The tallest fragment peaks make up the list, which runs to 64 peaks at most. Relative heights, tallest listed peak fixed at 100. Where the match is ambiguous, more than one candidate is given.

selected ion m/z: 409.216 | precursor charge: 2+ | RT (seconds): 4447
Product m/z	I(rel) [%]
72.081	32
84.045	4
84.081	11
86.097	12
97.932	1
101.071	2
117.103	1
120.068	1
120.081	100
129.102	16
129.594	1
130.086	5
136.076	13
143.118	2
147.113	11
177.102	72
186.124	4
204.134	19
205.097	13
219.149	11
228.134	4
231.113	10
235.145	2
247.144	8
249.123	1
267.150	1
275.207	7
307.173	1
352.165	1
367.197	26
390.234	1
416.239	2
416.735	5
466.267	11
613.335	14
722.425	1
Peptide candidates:
1. GFFVYGK	very strong
Elemental formula: C42H56N8O9 | Theoretical neutral mass: 816.4170 Da | Source protein: Enoyl-CoA hydratase (NEMVEDRAFT_v1g195800, A7T5A3) | Position in protein: 279-285 | Measured neutral mass: 816.417 Da | Order not shown by the fragments: G1-F2
Peaks accounted for: imm. F 120.081, a2+ 177.102, imm. V 72.081, y3+ 367.197, y2+ 204.134, y1-H2O+ 129.102, y5+ 613.335, b2+ 205.097, imm. Y 136.076, int. FV-CO 219.149, imm. K-NH3 84.081, y4+ 466.267, y1+ 147.113, int. FV 247.144, y1-NH3+ 130.086, y2-H2O+ 186.124, y5++ 307.173, b3+ 352.165

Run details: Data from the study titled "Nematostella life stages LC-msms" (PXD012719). The sample originates from Nematostella vectensis. Proteolysis: trypsin. Tandem mass spectra were obtained on Q Exactive by means of HCD fragmentation.